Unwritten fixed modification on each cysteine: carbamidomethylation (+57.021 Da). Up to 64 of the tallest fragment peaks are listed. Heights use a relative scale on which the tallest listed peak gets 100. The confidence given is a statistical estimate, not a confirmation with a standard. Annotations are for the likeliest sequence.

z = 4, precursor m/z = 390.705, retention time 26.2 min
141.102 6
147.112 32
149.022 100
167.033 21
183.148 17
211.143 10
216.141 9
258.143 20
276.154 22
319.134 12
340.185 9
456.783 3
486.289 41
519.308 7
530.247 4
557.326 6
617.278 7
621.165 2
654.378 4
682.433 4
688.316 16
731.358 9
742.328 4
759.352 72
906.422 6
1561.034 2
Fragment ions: y1 +K (147.112), y2 +E (276.154), y4 +PI (486.289), y5 +A (557.326), y6 +P (654.378), b4 (530.247), b5 +S (617.278), b6 +A (688.316), b7 +A (759.352), b8 +F (906.422), y2-H2O (258.143), b7-NH3 (742.328), a7 (731.358), PI-CO internal (183.148), PI internal (211.143), PIE internal (340.185)
First choice: CRVNSAAFPAPIEK
Match confidence: 99%
Elemental formula: C68H110N20O20S
Explained intensity: 63%
Bonds covered: 9 of 13
Observed mass: 1558.791 Da
Stretches of unproven order: C1-N4, P11-I12

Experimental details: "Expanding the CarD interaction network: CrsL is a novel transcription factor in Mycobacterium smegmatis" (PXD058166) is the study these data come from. The material is from Mycolicibacterium smegmatis. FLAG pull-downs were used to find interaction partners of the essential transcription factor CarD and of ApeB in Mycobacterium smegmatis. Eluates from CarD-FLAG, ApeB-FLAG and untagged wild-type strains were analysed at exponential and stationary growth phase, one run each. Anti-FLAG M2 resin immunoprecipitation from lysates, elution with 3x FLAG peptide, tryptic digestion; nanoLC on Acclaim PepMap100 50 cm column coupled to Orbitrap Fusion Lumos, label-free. Sample conditions: material: cells; genotype: ApeB-FLAG; treatment: anhydrotetracycline induction; dose: 10 ng/mL anhydrotetracycline; time: stationary phase (24 h); medium: Middlebrook 7H9 with 0.2% glycerol and 0.05% Tween 80; extract: anti-FLAG immunoprecipitation eluate. The peptides result from digestion with trypsin. Which instrument and fragmentation? Orbitrap Fusion Lumos and HCD.